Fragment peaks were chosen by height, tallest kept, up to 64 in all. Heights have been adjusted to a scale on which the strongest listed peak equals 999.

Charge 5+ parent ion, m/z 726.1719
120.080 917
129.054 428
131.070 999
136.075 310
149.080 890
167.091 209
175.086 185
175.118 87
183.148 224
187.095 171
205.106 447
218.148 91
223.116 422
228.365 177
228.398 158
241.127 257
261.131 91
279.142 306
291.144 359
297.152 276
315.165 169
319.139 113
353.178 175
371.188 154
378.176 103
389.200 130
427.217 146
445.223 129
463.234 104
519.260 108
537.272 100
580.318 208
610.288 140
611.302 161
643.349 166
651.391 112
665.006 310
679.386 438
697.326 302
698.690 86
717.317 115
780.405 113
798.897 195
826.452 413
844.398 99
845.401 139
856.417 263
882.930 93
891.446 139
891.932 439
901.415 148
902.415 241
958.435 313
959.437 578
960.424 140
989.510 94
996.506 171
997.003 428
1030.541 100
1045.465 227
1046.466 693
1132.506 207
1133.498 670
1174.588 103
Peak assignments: [(218.148, "y2"), (167.091, "y3^2"), (643.349, "y6"), (780.405, "y7"), (1030.541, "y9"), (580.318, "b6"), (679.386, "b7"), (826.452, "b8"), (989.510, "b9"), (1174.588, "b11"), (315.165, "y3-H2O"), (241.127, "b2-NH3"), (651.391, "a7"), (120.080, "immonium F"), (136.075, "immonium Y")]
Top candidate: RTPPAGVFYQGWSATPITNGALGHDIHHPRGDAK picked at isotope +2, 80%; RTPPAGVFYQGWSATPITN[Deamidated]GALGHDIHHPRGDAK picked at isotope +1, 5%
Neutral mass: 3625.823 Da (M+2 peak)

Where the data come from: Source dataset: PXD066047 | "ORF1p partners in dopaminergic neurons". Sample conditions: material: differentiated dopaminergic neurons. The protease here was trypsin. Measured on Orbitrap Exploris 480 (HCD).